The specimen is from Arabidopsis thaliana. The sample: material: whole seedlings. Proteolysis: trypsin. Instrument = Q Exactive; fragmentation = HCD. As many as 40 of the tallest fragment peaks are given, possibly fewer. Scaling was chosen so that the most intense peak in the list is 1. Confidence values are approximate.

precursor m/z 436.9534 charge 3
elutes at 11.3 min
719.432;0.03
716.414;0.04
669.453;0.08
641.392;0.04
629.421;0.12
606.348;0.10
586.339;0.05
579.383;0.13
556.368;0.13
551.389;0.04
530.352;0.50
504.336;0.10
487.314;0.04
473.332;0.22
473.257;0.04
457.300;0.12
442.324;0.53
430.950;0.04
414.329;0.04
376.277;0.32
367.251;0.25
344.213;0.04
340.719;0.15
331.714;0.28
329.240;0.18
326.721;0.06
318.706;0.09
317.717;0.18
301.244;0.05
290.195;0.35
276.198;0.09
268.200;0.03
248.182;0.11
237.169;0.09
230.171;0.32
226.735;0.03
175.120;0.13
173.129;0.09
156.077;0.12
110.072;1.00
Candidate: (tmt)-VIHTVGPK(tmt)
Est. probability: 90%
Modifications: a TMT 6/10/11-plex tag on the N-terminus and a TMT 6/10/11-plex tag on K8
Chemical formula: C55[13C]8H107N13[15N]2O14
Theoretical neutral mass: 1307.8331 Da
Precursor mass error: +4.0 ppm
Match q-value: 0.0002
Neutral mass: 1307.838 Da
Labelled peaks:
376.277	y(1)+
473.332	y(2)+
237.169	y(2)++
530.352	y(3)+
629.421	y(4)+
329.240	b(1)+
442.324	b(2)+
579.383	b(3)+
290.195	b(3)++
340.719	b(4)++
331.714	b(4)-H2O++
301.244	a(1)+
414.329	a(2)+
551.389	a(3)+
430.950	precursor-H2O+++
110.072	immonium H
230.171	intact tag